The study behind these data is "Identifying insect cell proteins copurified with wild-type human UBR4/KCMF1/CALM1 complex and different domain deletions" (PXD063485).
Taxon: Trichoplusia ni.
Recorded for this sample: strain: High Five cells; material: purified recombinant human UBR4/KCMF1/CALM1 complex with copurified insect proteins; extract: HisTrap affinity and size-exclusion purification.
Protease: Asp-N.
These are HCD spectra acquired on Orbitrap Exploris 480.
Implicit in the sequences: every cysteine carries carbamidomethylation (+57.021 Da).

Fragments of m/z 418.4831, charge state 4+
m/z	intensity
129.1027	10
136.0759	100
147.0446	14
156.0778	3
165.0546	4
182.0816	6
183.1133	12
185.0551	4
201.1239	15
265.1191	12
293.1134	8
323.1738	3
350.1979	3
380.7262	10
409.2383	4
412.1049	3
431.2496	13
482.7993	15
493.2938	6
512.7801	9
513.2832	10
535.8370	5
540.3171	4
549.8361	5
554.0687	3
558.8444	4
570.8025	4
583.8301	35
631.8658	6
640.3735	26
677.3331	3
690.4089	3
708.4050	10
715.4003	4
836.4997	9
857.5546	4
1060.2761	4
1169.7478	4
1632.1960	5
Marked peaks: 136.0759 (imm(Y)), 182.0816 (y1), 183.1133 (internal-LS-H2O), 201.1239 (internal-LS), 265.1191 (a2), 293.1134 (b2), 482.7993 (y7++), 540.3171 (y8++), 583.8301 (y9++), 631.8658 (y10-NH3++), 640.3735 (y10++), 708.4050 (y5), 836.4997 (y6)
Proposed peptide: YEVLSDKKKREIY
Assignment confidence: high
Mods: none | Precursor mass error: -0.4 ppm | Matched intensity: 64% | From protein: DnaJ protein homolog 1 (LOC113501513, A0A7E5WE99) | Position in protein: 52-64 | Taxon: Trichoplusia ni | Measured neutral mass: 1669.903 Da | Residues the ladder does not order: Y1-E2, K9-I12